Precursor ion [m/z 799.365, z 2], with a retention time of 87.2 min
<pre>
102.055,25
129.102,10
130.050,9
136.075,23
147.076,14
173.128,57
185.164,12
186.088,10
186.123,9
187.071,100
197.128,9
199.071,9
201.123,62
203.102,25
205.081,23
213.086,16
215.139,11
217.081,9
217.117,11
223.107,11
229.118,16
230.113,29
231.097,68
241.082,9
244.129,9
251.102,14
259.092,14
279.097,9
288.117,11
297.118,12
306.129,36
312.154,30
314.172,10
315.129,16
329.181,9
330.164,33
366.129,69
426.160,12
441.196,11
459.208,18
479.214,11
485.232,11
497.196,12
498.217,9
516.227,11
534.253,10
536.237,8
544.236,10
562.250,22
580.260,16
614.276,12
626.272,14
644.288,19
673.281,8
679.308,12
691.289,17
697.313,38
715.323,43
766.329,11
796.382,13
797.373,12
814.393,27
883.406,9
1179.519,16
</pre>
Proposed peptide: SLEEGQAVSYDLTEG, probability 99%
PTMs: none | Calculated mass: 1596.7155 Da | Bond coverage: 10 of 14 | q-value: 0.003 | Neutral mass: 1596.715 Da | Cleavage: one end was not made by the enzyme
Annotation: 205.08 -> y2 | 306.13 -> y3 | 883.41 -> y8 | 201.12 -> b2 | 330.16 -> b3 | 459.21 -> b4 | 516.23 -> b5 | 644.29 -> b6 | 715.32 -> b7 | 814.39 -> b8 | 1179.52 -> b11 | 187.07 -> y2-H2O | 288.12 -> y3-H2O | 766.33 -> y7-H2O | 312.15 -> b3-H2O | 441.20 -> b4-H2O | 498.22 -> b5-H2O | 626.27 -> b6-H2O | 796.38 -> b8-H2O | 797.37 -> b8-NH3 | 173.13 -> a2 | 186.09 -> GQ internal | 197.13 -> LT-H2O internal | 203.10 -> TE-CO internal | 213.09 -> TE-H2O internal | 215.14 -> LT internal | 223.11 -> SY-CO internal | 229.12 -> DL internal | 231.10 -> TE internal | 241.08 -> EE-H2O internal | 251.10 -> SY internal | 259.09 -> EE internal | 279.10 -> YD internal | 297.12 -> EGQ-H2O internal | 315.13 -> EGQ internal | 366.13 -> SYD internal | 479.21 -> SYDL internal | 102.06 -> immonium E | 136.08 -> immonium Y

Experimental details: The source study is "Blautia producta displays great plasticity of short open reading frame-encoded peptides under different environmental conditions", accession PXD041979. The material is from Blautia producta ATCC 27340 = DSM 2950. The sample: strain: DSM 2950; genome: CP039126; material: cells; time: exponential phase; medium: YCFA; extract: low-molecular-weight fraction, basic depletion (ACN/TEAB). Protease used: trypsin. Peptides were fragmented with HCD.